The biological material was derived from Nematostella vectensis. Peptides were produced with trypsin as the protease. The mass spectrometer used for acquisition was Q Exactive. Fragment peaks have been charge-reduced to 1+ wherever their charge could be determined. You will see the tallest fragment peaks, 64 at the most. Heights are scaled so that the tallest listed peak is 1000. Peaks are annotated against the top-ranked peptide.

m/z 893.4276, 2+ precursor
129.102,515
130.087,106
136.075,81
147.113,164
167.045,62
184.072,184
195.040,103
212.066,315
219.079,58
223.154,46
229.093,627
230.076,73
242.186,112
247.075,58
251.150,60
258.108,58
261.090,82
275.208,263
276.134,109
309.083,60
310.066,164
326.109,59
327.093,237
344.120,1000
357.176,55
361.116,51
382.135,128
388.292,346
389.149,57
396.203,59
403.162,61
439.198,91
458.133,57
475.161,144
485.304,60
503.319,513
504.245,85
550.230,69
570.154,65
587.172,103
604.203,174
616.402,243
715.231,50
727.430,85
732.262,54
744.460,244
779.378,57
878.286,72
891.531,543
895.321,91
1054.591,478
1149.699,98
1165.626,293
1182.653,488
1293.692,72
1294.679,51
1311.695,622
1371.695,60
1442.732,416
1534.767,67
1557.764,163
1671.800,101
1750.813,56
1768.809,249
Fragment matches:
129.10 → y1-H2O+
130.09 → y1-NH3+
136.08 → immonium Y
147.11 → y1+
212.07 → b2-NH3+
219.08 → DM-CO internal
229.09 → b2+
230.08 → ND internal
242.19 → LK internal
247.08 → DM internal
258.11 → EQ internal
261.09 → ME internal
275.21 → y2+
276.13 → FQ internal
326.11 → b3-H2O+
327.09 → b3-NH3+
344.12 → b3+
357.18 → QID internal
361.12 → NDM internal
388.29 → y3+
389.15 → MEQ internal
439.20 → QYF internal
458.13 → b4-NH3+
475.16 → b4+
485.30 → y4-H2O+
503.32 → y4+
504.25 → FQID internal
587.17 → b5-NH3+
604.20 → b5+
616.40 → y5+
715.23 → b6-NH3+
727.43 → y6-NH3+
732.26 → b6+
744.46 → y6+
779.38 → y12++
891.53 → y7+
895.32 → b7+
1054.59 → y8+
1165.63 → y9-NH3+
1182.65 → y9+
1293.69 → y10-H2O+
1311.70 → y10+
1442.73 → y11+
1557.76 → y12+
1671.80 → y13+
Interpretation: NNDMEQYFQIDLKK
Probability: 0.99
Mods: none | Chemical formula: C78H120N20O26S | Calculated monoisotopic mass: 1784.8403 Da | Mass error: +0.2 ppm | Share of listed intensity explained: 85% | Bond coverage: 13 of 13 | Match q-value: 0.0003 | From protein: F5/8 type C domain-containing protein (NEMVEDRAFT_v1g129973, A7SSH2) | Position in protein: 101-114 | Neutral mass: 1784.841 Da